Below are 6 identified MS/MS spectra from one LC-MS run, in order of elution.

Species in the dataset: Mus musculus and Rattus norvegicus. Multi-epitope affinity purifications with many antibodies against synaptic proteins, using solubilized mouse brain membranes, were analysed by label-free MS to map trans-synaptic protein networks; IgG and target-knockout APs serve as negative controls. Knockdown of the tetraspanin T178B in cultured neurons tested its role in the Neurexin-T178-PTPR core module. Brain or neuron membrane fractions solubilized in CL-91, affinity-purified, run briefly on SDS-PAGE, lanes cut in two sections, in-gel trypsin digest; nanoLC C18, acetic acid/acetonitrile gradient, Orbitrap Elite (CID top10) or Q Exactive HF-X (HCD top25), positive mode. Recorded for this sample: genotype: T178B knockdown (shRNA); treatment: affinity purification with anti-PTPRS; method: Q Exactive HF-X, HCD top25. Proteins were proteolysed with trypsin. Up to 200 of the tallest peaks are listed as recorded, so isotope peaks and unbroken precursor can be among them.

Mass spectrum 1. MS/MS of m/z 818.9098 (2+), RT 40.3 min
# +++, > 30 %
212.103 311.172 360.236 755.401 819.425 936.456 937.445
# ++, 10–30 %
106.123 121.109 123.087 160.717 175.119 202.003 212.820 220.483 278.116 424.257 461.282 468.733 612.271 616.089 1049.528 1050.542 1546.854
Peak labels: y1+ at 175.119; y3+ at 360.236; y4+ at 461.282; y5+ at 612.271; y8+ at 936.456; y8++ at 468.733; y9+ at 1049.528; b2+ at 278.116; int. NP at 212.103; int. PNV at 311.172; int. PNVL at 424.257
Best hit: YNPNVLPVQC[Trioxidation]TGKR
ID confidence: probable

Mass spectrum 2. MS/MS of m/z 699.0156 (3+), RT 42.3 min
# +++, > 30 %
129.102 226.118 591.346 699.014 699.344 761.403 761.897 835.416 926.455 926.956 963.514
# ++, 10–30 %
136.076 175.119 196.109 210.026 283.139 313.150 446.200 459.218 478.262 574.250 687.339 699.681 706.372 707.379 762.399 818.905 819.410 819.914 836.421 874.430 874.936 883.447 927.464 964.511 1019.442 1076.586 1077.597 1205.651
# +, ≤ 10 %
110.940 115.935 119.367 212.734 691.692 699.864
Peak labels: y1+ at 175.119; y4+ at 478.262; y5+ at 591.346; y6+ at 706.372; y7+ at 835.416; y8+ at 963.514; y9+ at 1076.586; y13++ at 761.403; y14++ at 818.905; y16++ at 926.455; b4+ at 459.218; b5+ at 574.250; b8++ at 446.200; b9+ at 1019.442; y15-NH3++ at 874.430; b2-H2O+ at 226.118; b3-H2O+ at 313.150; precursor+++ at 699.014; imm(Y) at 136.076; precursor+++ iso1 at 699.344; precursor+++ iso2 at 699.681; y6+ iso1 at 707.379; y14++ iso1 at 819.410; y14++ iso2 at 819.914; y7+ iso1 at 836.421; y15-NH3++ iso1 at 874.936; y16++ iso1 at 926.956; y16++ iso2 at 927.464; y8+ iso1 at 964.511; y9+ iso1 at 1077.597
Best hit: [Formyl]-SKSQDGPYQIKEDITTTR
ID confidence: probable

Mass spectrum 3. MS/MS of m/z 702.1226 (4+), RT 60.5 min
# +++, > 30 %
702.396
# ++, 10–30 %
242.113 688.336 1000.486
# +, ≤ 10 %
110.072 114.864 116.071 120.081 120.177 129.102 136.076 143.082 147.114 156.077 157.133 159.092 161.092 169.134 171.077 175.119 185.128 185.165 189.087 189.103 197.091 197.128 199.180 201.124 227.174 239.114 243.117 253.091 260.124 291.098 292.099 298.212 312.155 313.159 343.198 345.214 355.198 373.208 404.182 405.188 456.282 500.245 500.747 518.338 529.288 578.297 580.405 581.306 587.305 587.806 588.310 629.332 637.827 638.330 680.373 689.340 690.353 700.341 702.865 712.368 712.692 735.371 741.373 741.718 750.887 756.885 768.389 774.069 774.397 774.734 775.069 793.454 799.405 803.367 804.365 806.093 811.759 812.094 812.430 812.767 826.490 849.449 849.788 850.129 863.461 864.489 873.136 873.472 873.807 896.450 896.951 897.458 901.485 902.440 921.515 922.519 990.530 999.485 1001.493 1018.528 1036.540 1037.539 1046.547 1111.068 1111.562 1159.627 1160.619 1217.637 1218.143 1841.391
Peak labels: y1+ at 175.119; y5+ at 581.306; y6+ at 680.373; y7+ at 793.454; y8+ at 864.489; y9+ at 921.515; y10+ at 1036.540; y11++ at 587.305; y12++ at 637.827; y14++ at 750.887; y15++ at 799.405; y17++ at 896.450; y20++ at 1111.068; y21+++ at 774.069; y22+++ at 811.759; y23+++ at 849.449; y24+++ at 873.136; b2+ at 189.087; b3+ at 260.124; b4+ at 373.208; y10-H2O+ at 1018.528; y11-H2O++ at 578.297; b2-H2O+ at 171.077; b3-H2O+ at 242.113; b4-H2O+ at 355.198; a2+ at 161.092; a4+ at 345.214; int. AIL at 298.212; int. VSWR at 529.288; imm(H) at 110.072; imm(Y) at 136.076; imm(W) at 159.092; b3-H2O+ iso1 at 243.117; y11++ iso1 at 587.806; y11++ iso2 at 588.310; y12++ iso1 at 638.330; y21+++ iso1 at 774.397; y21+++ iso2 at 774.734; y21+++ iso3 at 775.069; y22+++ iso1 at 812.094; y22+++ iso2 at 812.430; y22+++ iso3 at 812.767; y23+++ iso1 at 849.788; y23+++ iso2 at 850.129; y24+++ iso1 at 873.472; y24+++ iso2 at 873.807; y17++ iso1 at 896.951; y17++ iso2 at 897.458; y9+ iso1 at 922.519; y10+ iso1 at 1037.539; y20++ iso1 at 1111.562
Best hit: STAILVSWRPPPPETHN[Deamidated]GALVGYSVR
ID confidence: secure

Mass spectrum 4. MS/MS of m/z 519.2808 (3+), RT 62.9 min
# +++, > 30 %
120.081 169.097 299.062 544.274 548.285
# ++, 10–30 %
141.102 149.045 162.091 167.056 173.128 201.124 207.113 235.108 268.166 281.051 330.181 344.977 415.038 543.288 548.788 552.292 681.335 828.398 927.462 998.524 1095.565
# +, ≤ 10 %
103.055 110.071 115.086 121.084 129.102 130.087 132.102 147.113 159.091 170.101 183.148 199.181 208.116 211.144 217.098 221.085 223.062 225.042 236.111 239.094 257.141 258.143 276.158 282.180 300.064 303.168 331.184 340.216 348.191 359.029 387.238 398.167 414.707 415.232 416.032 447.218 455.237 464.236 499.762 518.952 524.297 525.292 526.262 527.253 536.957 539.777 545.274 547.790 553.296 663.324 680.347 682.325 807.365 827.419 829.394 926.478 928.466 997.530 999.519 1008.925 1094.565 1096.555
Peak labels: y1+ at 147.113; y2+ at 276.158; y4+ at 447.218; y5+ at 544.274; y6+ at 681.335; y7+ at 828.398; y7++ at 414.707; y8+ at 927.462; y8++ at 464.236; y9+ at 998.524; y9++ at 499.762; y10+ at 1095.565; y10++ at 548.285; b2+ at 235.108; b3+ at 348.191; y1-H2O+ at 129.102; y1-NH3+ at 130.087; y5-NH3+ at 527.253; y10-NH3++ at 539.777; b2-H2O+ at 217.098; b3-H2O+ at 330.181; a2+ at 207.113; int. PA-CO at 141.102; int. PA at 169.097; int. SI-CO at 173.128; int. LP-CO at 183.148; int. SI at 201.124; int. LP at 211.144; int. PAV at 268.166; int. LPA at 282.180; int. PGNQ[Deamidated] at 398.167; int. PAVF at 415.232; int. PAVFH at 552.292; imm(H) at 110.071; imm(F) at 120.081; imm(F) iso1 at 121.084; int. PA iso1 at 170.101; a2+ iso1 at 208.116; b2+ iso1 at 236.111; b3-H2O+ iso1 at 331.184; y5+ iso1 at 545.274; y10++ iso1 at 548.788; int. PAVFH iso1 at 553.296; y7+ iso1 at 829.394; y8+ iso1 at 928.466; y9+ iso1 at 999.519
Best hit: FSILPAVFHPGNQ[Deamidated]K
ID confidence: probable

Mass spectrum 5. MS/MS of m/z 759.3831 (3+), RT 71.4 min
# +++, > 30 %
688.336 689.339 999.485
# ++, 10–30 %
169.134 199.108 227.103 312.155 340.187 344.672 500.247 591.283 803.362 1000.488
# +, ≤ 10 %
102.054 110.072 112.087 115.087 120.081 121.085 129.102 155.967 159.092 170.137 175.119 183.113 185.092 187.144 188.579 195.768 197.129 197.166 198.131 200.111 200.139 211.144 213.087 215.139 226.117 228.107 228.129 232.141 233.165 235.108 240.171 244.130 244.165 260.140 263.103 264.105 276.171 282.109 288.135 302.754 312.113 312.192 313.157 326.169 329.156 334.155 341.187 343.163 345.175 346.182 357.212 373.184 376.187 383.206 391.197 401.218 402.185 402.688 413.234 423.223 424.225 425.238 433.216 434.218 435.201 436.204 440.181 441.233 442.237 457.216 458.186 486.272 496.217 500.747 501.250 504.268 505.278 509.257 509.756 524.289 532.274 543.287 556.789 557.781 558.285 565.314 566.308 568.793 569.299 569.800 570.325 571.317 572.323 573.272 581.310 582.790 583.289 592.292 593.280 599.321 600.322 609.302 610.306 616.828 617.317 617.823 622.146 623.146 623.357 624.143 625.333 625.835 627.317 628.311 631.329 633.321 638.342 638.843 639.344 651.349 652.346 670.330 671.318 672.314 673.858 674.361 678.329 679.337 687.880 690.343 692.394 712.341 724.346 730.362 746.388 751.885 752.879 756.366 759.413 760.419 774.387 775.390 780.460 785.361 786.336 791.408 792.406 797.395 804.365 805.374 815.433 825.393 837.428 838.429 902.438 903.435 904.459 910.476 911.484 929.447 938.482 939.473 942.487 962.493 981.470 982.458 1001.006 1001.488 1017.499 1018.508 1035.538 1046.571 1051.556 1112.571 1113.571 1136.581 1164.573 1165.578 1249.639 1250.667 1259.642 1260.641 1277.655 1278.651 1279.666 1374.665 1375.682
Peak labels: y1+ at 175.119; y2+ at 232.141; y4+ at 433.216; y6+ at 591.283; y7+ at 688.336; y7++ at 344.672; y8+ at 803.362; y8++ at 402.185; y9+ at 902.438; y10+ at 999.485; y10++ at 500.247; y11+ at 1112.571; y11++ at 556.789; y12+ at 1259.642; y13+ at 1374.665; y14++ at 751.885; b2+ at 227.103; b3+ at 340.187; b4+ at 441.233; b5+ at 627.317; b6+ at 774.387; b8+ at 1017.499; b8++ at 509.257; b9+ at 1164.573; b9++ at 582.790; b10+ at 1277.655; y3-NH3+ at 329.156; y6-H2O+ at 573.272; y7-H2O+ at 670.330; y7-NH3+ at 671.318; y8-H2O+ at 785.361; y8-NH3+ at 786.336; y10-H2O+ at 981.470; y10-NH3+ at 982.458; b4-H2O+ at 423.223; b5-H2O+ at 609.302; b6-H2O+ at 756.366; a2+ at 199.108; a3+ at 312.192; a5+ at 599.321; a6+ at 746.388; a9+ at 1136.581; int. PV-CO at 169.134; int. PS at 185.092; int. IT-CO at 187.144; int. PV at 197.129; int. LP at 211.144; int. DP at 213.087; int. IT at 215.139; int. DF-CO at 235.108; int. KD at 244.130; int. TW-CO at 260.140; int. DF at 263.103; int. FK at 276.171; int. TW at 288.135; int. PVD at 312.155; int. WF at 334.155; int. PSAS at 343.163; int. DFL at 376.187; int. ITW-H2O at 383.206; int. FKD at 391.197; int. ITW at 401.218; int. LPVD at 425.238; int. TWF at 435.201; imm(E) at 102.054; imm(R-NH3) at 112.087; imm(F) at 120.081; imm(W) at 159.092; imm(F) iso1 at 121.085; int. PV-CO iso1 at 170.137; int. PV iso1 at 198.131; a2+ iso1 at 200.111; b2+ iso1 at 228.107; int. DF iso1 at 264.105; int. PVD iso1 at 313.157; b3+ iso1 at 341.187; y7++ iso1 at 345.175; y8++ iso1 at 402.688; b4-H2O+ iso1 at 424.225; y4+ iso1 at 434.218; int. TWF iso1 at 436.204; b4+ iso1 at 442.237; y10++ iso1 at 500.747; y10++ iso2 at 501.250; b8++ iso1 at 509.756; b9++ iso1 at 583.289; y6+ iso1 at 592.292; a5+ iso1 at 600.322; b5-H2O+ iso1 at 610.306; y7+ iso1 at 689.339; y7+ iso2 at 690.343; b6+ iso1 at 775.390; y8+ iso1 at 804.365; y8+ iso2 at 805.374; y9+ iso1 at 903.435; y10+ iso1 at 1000.488; y10+ iso2 at 1001.488; b8+ iso1 at 1018.508; y11+ iso1 at 1113.571; b9+ iso1 at 1165.578; y12+ iso1 at 1260.641; b10+ iso1 at 1278.651
Best hit: PEITWFKDFLPVDPSASNGR
ID confidence: secure

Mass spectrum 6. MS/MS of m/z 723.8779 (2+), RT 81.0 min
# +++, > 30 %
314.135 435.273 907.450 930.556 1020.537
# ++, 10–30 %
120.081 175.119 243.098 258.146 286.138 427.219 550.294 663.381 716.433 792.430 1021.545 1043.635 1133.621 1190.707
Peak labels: y1+ at 175.119; y3+ at 435.273; y4+ at 550.294; y5+ at 663.381; y6+ at 792.430; y7+ at 907.450; y8+ at 1020.537; y9+ at 1133.621; b2+ at 243.098; b3+ at 314.135; b4+ at 427.219; a3+ at 286.138; imm(F) at 120.081; y8+ iso1 at 1021.545
Best hit: [Formyl]-VDALIDEIDFLR
ID confidence: probable